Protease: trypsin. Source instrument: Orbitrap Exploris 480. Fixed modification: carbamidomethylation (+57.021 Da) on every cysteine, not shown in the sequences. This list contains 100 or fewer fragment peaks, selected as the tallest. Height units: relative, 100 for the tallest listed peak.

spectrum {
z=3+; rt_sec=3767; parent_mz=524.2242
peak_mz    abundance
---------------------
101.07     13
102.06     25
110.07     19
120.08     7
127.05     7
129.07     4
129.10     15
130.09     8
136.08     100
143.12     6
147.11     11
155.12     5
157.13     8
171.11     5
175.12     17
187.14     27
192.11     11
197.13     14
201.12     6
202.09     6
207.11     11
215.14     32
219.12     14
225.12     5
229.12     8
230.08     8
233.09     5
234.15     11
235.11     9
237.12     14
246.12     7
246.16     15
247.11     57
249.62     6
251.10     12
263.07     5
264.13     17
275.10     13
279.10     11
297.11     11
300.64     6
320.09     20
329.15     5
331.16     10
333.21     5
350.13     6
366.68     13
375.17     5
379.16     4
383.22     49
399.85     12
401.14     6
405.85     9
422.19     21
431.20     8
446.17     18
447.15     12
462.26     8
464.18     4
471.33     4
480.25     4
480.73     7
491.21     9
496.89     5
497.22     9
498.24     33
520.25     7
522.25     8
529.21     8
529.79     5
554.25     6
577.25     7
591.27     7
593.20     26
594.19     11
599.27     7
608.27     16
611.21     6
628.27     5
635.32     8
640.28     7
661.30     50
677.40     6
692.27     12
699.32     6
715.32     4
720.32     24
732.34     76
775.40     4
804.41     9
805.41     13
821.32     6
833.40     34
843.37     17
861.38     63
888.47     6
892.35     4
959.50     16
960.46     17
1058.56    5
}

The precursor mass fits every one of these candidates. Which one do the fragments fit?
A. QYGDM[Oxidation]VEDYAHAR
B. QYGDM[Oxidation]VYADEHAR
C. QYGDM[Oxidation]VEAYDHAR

It is C, QYGDM[Oxidation]VEAYDHAR.

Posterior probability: 99%
Fragment annotation:
- y1, 175.12
- y2, 246.16
- y3, 383.22
- y3++, 192.11
- y4, 498.24
- y4++, 249.62
- y5, 661.30
- y5++, 331.16
- y6, 732.34
- y6++, 366.68
- y7, 861.38
- y7++, 431.20
- y8, 960.46
- y8++, 480.73
- y9++, 554.25
- y11++, 640.28
- b4, 464.18
- b5, 611.21
- y6-NH3, 715.32
- y7-H2O, 843.37
- y7-H2O++, 422.19
- y9-CH4SO++, 522.25
- y11-CH4SO++, 608.27
- b2-NH3, 275.10
- b4-H2O, 446.17
- b4-NH3, 447.15
- b5-H2O, 593.20
- b5-NH3, 594.19
- b6-H2O, 692.27
- b7-H2O, 821.32
- b8-H2O, 892.35
- a1, 101.07
- a2, 264.13
- internal VE-CO, 201.12
- internal AY-CO, 207.11
- internal VE, 229.12
- internal AY, 235.11
- internal YD-CO, 251.10
- internal DM[Oxidation], 263.07
- internal YD, 279.10
- internal GDM[Oxidation], 320.09
- internal AYD, 350.13
- Imm-E, 102.06
- Imm-H, 110.07
- Imm-Y, 136.08